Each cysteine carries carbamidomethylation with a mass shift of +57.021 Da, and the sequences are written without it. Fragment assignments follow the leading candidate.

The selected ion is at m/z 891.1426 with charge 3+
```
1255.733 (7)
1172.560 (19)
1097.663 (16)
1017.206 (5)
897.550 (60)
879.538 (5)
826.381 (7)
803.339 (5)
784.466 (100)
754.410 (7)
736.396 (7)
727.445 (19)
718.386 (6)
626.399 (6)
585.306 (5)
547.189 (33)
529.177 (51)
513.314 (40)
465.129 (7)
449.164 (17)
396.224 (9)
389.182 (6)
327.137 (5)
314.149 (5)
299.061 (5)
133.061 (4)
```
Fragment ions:
513.314  y_5+
626.399  y_6+
727.445  y_7+
784.466  y_8+
897.550  y_9+
1097.663  y_11+
1255.733  y_13+
396.224  b_4+
754.410  b_8+
1172.560  b_12+
879.538  y_9-H2O+
736.396  b_8-H2O+
Suggested sequence: GPLQTASVSPSM(ox)PFSASLLGTLPIGAR
Conf.: highly likely, 90%
Molecular formula: C118H195N31O37S
Intensity explained: 64%
Bonds covered: 10 of 26
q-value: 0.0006
Protein match: Zinc finger CCCH domain-containing protein 7A (ZC3H7A, Q8IWR0)
Taxon: Homo sapiens

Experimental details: The material is from Homo sapiens. Biotinylated in vitro transcribed RNA on monomeric avidin beads incubated with humanized liver lysate, biotin elution, reduction, alkylation, trypsin digestion, ZipTip desalting; nanoLC C18 50 cm, DDA HCD on Orbitrap Fusion Lumos. Digestion enzyme: trypsin. Spectra were recorded on Orbitrap Fusion Lumos using HCD fragmentation.